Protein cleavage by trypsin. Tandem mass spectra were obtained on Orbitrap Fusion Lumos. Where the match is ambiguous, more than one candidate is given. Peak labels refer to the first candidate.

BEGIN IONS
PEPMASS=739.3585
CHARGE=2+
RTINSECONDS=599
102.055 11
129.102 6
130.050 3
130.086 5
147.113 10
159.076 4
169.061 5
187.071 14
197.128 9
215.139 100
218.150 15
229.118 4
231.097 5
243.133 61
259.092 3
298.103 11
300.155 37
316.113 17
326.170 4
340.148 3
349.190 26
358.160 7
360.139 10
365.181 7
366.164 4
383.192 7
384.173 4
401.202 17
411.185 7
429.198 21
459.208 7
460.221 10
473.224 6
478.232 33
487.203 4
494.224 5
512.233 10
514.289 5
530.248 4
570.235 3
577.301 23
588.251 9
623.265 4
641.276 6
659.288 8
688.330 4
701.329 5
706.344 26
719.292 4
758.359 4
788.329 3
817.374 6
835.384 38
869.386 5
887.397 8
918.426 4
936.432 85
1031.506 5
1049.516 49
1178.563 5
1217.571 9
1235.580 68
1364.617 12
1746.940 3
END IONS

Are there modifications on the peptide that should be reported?
No modifications to list.

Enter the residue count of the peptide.
Residues: 13.

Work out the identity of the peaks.
102.06,imm. E
129.10,y1-H2O+
130.09,y1-NH3+
147.11,y1+
159.08,int. EG-CO
169.06,int. EG-H2O
187.07,int. EG
215.14,a2+
218.15,y2+
229.12,int. EV
231.10,int. TE
243.13,b2+
259.09,int. EE
298.10,int. EGE-H2O
300.16,b3+
316.11,int. EGE
340.15,int. EEV-H2O
349.19,y3+
358.16,int. EEV
360.14,int. TEE
401.20,a4+
411.19,b4-H2O+
429.20,b4+
459.21,int. TEEV
460.22,y4-H2O+
473.22,int. ELTE
478.23,y4+
487.20,int. EEVE
577.30,y5+
688.33,y6-H2O+
706.34,y6+
817.37,y7-H2O+
835.38,y7+
918.43,y8-H2O+
936.43,y8+
1031.51,y9-H2O+
1049.52,y9+
1178.56,y10+
1217.57,y11-H2O+
1235.58,y11+
1364.62,y12+

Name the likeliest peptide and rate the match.
1) LEGELTEEVEMAK (99%)